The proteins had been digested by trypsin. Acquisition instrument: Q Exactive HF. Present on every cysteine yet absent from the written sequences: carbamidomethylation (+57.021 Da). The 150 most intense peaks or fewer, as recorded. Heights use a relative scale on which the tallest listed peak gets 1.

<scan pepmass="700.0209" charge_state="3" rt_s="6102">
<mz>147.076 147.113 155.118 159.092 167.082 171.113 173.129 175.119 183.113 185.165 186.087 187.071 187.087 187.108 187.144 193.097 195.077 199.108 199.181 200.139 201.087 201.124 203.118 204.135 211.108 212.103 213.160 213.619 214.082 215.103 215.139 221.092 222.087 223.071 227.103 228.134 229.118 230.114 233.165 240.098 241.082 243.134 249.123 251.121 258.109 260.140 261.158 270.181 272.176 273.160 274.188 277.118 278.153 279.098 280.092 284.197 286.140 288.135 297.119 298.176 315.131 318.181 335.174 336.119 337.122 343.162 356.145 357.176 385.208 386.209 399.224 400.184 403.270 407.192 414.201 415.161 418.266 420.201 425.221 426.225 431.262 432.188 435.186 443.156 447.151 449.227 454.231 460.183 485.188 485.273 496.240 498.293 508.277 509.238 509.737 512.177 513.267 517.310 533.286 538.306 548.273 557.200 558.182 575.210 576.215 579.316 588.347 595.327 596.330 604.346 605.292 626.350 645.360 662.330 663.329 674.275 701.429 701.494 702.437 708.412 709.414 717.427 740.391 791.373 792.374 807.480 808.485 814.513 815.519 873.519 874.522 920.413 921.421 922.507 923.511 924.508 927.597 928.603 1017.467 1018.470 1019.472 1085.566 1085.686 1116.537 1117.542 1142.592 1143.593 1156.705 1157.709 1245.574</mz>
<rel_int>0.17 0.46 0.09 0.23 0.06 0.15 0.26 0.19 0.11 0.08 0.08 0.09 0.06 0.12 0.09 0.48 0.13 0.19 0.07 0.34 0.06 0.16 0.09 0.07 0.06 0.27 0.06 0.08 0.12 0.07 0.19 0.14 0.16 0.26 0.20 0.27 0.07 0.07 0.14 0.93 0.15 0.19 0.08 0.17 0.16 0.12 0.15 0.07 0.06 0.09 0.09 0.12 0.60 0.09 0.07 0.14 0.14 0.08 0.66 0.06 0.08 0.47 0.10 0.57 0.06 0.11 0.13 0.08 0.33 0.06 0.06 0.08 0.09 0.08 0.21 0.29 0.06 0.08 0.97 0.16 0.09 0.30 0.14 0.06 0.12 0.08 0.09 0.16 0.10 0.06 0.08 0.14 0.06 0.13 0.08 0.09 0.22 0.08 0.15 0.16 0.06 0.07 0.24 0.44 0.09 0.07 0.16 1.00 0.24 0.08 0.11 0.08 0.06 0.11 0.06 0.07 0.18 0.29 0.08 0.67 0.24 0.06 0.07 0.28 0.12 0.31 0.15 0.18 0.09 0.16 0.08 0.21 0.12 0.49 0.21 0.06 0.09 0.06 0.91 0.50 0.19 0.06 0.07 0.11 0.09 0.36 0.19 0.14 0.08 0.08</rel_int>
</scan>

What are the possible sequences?
NIDAVINIEVPEEELMNR
How sure: firm
Runners-up: none found

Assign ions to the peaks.
y1+ = 175.119, y3+ = 420.201, y4+ = 533.286, y5+ = 662.330, y6+ = 791.373, y7+ = 920.413, y8+ = 1017.467, y8++ = 509.238, y9+ = 1116.537, y10+ = 1245.574, b2+ = 228.134, b3+ = 343.162, b4+ = 414.201, b5+ = 513.267, b6+ = 626.350, b7+ = 740.391, b2-NH3+ = 211.108, b5-NH3+ = 496.240, a2+ = 200.139, a5+ = 485.273, y8++ M+1 = 509.737, y5+ M+1 = 663.329, y6+ M+1 = 792.374, y7+ M+1 = 921.421, y8+ M+1 = 1018.470, y8+ M+2 = 1019.472, y9+ M+1 = 1117.542
Likely co-fragmented peptide: EQGYDVIGIFMK/2 at m/z 700.35, with y1+ = 147.113, b2+ = 258.109, y2+ = 278.153, b3+ = 315.131, y3+ = 425.221, y4+ = 538.306, y5+ = 595.327, y6+ = 708.412, y7+ = 807.480, y8+ = 922.507, y9+ = 1085.566, y10+ = 1142.592